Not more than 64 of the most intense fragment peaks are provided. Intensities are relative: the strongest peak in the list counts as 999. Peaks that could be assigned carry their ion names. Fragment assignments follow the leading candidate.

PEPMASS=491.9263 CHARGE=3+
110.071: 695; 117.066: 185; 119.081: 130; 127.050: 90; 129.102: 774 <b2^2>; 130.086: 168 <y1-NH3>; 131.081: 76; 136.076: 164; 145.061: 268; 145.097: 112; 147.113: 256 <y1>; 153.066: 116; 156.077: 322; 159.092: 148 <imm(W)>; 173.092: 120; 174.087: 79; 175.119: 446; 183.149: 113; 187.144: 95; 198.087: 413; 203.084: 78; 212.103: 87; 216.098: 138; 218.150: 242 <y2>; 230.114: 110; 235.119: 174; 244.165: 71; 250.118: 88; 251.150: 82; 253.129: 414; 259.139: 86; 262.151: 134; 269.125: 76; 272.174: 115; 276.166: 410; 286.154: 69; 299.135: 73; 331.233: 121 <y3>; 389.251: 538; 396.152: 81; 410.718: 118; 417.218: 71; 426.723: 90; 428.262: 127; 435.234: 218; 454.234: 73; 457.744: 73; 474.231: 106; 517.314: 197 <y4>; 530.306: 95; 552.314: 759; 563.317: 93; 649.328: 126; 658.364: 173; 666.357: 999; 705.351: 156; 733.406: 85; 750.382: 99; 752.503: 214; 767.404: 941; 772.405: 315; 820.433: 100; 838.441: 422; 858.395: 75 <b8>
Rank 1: KKEDGEGNVWIAK, probability 0.90
Chemical formula: C65H104N18O21 | Monoisotopic mass: 1472.7623 Da | Mass error: -3.6 ppm | Backbone bonds with an ion: 6 of 12 | Species: Mus musculus | Order not shown by the fragments: E3-N8
Further peaks fit a co-eluting peptide: GSATNYITR (2+, m/z 491.75): b2 145.06; y1 175.12; b3 216.10; y2 276.17; y3 389.25; y4 552.31; y5 666.36; y6 767.40; y7 838.44

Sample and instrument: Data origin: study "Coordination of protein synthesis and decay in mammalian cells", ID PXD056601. The biological source of the sample is Mus musculus. The digestion used trypsin. Spectra were recorded on Orbitrap Exploris 480 using HCD fragmentation.